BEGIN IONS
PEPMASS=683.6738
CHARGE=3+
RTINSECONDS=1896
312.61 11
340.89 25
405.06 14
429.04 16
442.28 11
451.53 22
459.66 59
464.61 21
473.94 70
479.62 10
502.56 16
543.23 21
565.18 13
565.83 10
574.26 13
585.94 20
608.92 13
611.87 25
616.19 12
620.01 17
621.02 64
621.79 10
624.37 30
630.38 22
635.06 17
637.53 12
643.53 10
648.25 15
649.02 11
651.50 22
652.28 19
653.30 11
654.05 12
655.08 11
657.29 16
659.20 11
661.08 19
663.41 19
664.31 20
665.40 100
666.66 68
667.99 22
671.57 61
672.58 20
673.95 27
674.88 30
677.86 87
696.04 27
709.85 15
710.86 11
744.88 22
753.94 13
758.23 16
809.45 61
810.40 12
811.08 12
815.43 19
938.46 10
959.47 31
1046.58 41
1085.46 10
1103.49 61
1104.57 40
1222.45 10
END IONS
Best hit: [TMT6plex]-SLGHGQHGSGSGQSPSPSR (confident, 99%)
Modified residues: a TMT 6/10/11-plex tag on the N-terminus | Molecular formula: C80[13C]4H134N29[15N]O30 | Calculated mass: 2047.9987 Da | Explained intensity: 40% | Bonds covered: 10 of 18 | Species: Homo sapiens | Observed mass: 2048.000 Da | Residues the ladder does not order: S1-H4, G5-Q6, P15-R19
What each peak is:
| m/z | ion |
|---|---|
| 543.23 | y5 |
| 630.38 | y6 |
| 758.23 | y7 |
| 815.43 | y8 |
| 959.47 | y10 |
| 1046.58 | y11 |
| 1103.49 | y12 |
| 621.02 | y13^2 |
| 624.37 | b4 |
| 809.45 | b6 |
| 574.26 | b10^2 |
| 753.94 | b14^2 |
| 663.41 | b5-H2O |
| 608.92 | b11-H2O^2 |
| 744.88 | b14-H2O^2 |
| 473.94 | b7^2 or b13^3 |
| 677.86 | parent-H2O^3 |
| 1104.57 | y12 M+1 |

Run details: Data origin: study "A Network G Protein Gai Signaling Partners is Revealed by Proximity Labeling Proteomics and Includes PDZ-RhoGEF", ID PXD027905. Organism: Homo sapiens. For digestion, trypsin was used. Note that the data were acquired on Orbitrap Fusion with CID fragmentation. Low-resolution MS/MS; allow 0.5 m/z on fragment masses.